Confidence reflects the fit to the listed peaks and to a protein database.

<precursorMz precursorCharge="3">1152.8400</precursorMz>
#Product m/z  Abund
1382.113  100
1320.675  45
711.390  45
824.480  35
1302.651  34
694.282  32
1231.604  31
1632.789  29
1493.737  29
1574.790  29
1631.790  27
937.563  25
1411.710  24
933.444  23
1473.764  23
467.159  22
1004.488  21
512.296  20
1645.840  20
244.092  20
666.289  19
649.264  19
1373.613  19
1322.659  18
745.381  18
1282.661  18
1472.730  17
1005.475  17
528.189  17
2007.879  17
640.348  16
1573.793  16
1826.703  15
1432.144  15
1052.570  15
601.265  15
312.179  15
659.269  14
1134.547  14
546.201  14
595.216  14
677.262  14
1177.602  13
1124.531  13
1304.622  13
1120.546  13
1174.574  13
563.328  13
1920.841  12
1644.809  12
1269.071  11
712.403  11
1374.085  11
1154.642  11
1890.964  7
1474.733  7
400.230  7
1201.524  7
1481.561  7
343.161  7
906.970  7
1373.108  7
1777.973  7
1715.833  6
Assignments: internal DQ (244.092); y(2)+ (312.179); internal DQV (343.161); b(4)+ (467.159); y(4)+ (512.296); b(5)+ (595.216); y(5)+ (640.348); a(6)+ (666.289); b(6)-NH3+ (677.262); b(6)+ (694.282); y(6)+ (711.390); y(7)+ (824.480); y(8)+ (937.563); y(9)+ (1052.570); y(21)++ (1269.071); y(11)+ (1282.661); y(23)-H2O++ (1373.108); y(23)-NH3++ (1373.613); y(23)++ (1382.113); y(12)+ (1411.710); y(13)+ (1574.790); y(14)+ (1631.790); y(14)+ isotope (1632.789); y(16)+ (1920.841); y(17)+ (2007.879)
Call: YGMDQVPESWQQSC[Carbamidomethyl]EGYEETDILAQSLHR
Estimated confidence: firm
Alternative assignments: n/a
Molecular formula: C147H218N40O53S2
Theoretical neutral mass: 3455.5034 Da
Precursor mass error: -1.5 ppm
Matched intensity: 49%
Source protein: ADP-ribosylhydrolase ARH3 (ADPRS, Q9NX46)
Location: 330-358
Protein's organism: Homo sapiens
Measured neutral mass: 3455.498 Da
Order taken from the database: Y1-D4, P7-E8, S9-Q12, C14-E15, E19-T20, S26-L27, H28-R29

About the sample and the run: The sample was prepared from Homo sapiens. The sample: strain: OVISE; material: cultured cells; genotype: ARID1A mutant with tet-inducible wild-type ARID1A; treatment: doxycycline (ARID1A induction); dose: 1 µg/ml; time: 96 h; medium: RPMI 1640 with 10% fetal calf serum. Ion dissociation was performed by HCD.